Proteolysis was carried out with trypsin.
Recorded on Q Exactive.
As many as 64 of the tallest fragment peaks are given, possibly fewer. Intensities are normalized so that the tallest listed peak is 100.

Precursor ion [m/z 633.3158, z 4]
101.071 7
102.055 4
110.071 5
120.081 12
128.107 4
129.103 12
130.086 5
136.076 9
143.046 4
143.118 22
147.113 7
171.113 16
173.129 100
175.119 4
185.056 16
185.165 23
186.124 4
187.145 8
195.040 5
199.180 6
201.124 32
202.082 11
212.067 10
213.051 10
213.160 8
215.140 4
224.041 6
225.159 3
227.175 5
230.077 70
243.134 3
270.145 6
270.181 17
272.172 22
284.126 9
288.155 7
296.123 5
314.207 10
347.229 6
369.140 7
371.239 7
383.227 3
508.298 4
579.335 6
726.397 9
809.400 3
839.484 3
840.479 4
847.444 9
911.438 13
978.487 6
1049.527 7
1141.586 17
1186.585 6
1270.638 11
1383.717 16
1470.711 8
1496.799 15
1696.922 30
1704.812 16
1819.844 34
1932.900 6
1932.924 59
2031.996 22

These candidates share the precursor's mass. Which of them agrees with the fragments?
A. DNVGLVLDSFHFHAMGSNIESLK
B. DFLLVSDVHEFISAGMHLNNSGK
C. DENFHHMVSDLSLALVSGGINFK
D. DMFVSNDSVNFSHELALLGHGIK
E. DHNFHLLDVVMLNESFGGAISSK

Chosen: A (DNVGLVLDSFHFHAMGSNIESLK). Ion matches (b and y): 13 for A, 1 for B, 1 for C, 1 for D and 1 for E.

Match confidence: 99%
Interpreted peaks: 147.113 [y1], 347.229 [y3], 847.444 [y8], 978.487 [y9], 1049.527 [y10], 1186.585 [y11], 1470.711 [y13], 809.400 [y14^2], 1704.812 [y15], 1819.844 [y16], 1932.924 [y17], 2031.996 [y18], 230.077 [b2], 129.103 [y1-18], 130.086 [y1-17], 212.067 [b2-18], 213.051 [b2-17], 369.140 [b4-17], 202.082 [a2], 270.181 [internal VGL], 102.055 [E immonium], 110.071 [H immonium], 120.081 [F immonium]